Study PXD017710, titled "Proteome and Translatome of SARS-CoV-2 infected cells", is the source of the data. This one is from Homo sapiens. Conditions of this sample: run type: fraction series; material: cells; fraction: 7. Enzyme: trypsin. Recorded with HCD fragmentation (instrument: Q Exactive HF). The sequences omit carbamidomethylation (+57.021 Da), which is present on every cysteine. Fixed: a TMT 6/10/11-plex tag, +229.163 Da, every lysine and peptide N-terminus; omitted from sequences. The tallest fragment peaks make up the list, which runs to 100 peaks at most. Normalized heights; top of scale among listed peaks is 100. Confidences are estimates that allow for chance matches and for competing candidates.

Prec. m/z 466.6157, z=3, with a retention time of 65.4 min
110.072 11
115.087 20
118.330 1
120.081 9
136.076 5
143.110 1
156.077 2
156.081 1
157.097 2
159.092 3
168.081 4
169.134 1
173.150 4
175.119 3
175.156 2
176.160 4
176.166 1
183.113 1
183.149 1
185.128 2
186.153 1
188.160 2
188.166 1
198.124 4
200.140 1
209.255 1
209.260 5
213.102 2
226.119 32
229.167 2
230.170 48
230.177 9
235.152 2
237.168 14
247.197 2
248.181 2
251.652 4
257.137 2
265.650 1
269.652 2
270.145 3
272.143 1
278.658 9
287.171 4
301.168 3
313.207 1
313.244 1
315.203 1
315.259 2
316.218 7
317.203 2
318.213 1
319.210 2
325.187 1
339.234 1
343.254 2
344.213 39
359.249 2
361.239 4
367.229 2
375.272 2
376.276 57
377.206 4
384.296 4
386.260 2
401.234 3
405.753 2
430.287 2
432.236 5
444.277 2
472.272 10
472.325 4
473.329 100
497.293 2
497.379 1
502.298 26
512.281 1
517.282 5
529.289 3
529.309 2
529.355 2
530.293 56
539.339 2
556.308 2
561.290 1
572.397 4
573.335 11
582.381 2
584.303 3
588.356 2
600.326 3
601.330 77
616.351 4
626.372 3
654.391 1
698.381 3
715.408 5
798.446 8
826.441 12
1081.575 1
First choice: NWAPQVPK
Confidence: 0.99
Modifications: only the fixed ones; Monoisotopic mass: 1396.8233 Da; Precursor mass error: +1.4 ppm; Bond coverage: 7 of 7; Species: Homo sapiens; Precursor neutral mass: 1396.825 Da
What each peak is: {"Imm-W": 159.092, "int. PQ-CO": 198.124, "int. PQ": 226.119, "intact tag": 230.170, "y2^2": 237.168, "a1": 316.218, "int. PQV": 325.187, "b1": 344.213, "y1-NH3": 359.249, "y1": 376.276, "y2": 473.329, "a2": 502.298, "b2-H2O": 512.281, "b2": 530.293, "y3": 572.397, "a3": 573.335, "b3-NH3": 584.303, "b3": 601.330, "b4": 698.381, "a5": 798.446, "b5": 826.441}